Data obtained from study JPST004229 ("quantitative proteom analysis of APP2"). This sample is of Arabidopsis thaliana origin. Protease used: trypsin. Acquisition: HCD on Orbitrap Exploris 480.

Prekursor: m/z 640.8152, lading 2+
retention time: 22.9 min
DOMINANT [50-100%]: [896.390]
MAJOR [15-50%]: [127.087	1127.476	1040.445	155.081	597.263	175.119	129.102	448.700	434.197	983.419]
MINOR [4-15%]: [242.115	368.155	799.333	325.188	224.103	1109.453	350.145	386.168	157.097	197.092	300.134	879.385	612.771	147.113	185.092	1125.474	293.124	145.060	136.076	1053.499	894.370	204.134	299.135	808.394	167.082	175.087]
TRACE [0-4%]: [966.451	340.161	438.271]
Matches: {"GVASSAYQVEGGR": "more likely than not, 75%"}
Observed mass: 1279.616 Da
Annotation: 175.12 (y1); 129.10 (a2); 157.10 (b2); 136.08 (imm Y); 1053.50 (y10); 808.39 (y7); 966.45 (y9)